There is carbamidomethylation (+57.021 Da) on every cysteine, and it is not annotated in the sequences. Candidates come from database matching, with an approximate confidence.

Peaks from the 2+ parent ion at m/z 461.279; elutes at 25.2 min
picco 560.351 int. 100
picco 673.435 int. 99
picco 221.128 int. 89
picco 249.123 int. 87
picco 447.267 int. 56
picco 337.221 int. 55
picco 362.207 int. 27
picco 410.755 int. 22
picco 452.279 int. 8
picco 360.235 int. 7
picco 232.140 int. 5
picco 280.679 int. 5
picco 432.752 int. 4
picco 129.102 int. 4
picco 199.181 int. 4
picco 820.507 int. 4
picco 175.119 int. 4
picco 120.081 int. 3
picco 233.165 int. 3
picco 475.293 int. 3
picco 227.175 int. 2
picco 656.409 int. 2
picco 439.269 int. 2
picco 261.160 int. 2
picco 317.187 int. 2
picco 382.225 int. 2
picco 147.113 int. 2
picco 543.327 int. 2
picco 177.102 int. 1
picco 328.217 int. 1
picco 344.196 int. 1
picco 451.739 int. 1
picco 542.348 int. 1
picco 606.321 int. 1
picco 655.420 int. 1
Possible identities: {"TFILSKGR": "confident"}
Mods: none
Elemental formula: C42H72N12O11
Calculated monoisotopic mass: 920.5444 Da
Bonds covered: 7 of 7
Observed mass: 920.543 Da
Residues whose order the peaks leave open: none
Fragment ions: {"120.081": "imm F", "175.119": "y1", "199.181": "int. IL-CO", "221.128": "a2", "227.175": "int. IL", "232.140": "y2", "233.165": "int. FI-CO", "249.123": "b2", "261.160": "int. FI", "280.679": "y5++", "328.217": "y6-H2O++", "337.221": "y6++", "344.196": "b3-H2O", "360.235": "y3", "362.207": "b3", "410.755": "y7++", "447.267": "y4", "475.293": "b4", "543.327": "y5-NH3", "560.351": "y5", "655.420": "y6-H2O", "656.409": "y6-NH3", "673.435": "y6", "820.507": "y7"}

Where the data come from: Conditions of this sample: run type: standard. Peptide fragmentation: HCD. The peptides are synthetic standards.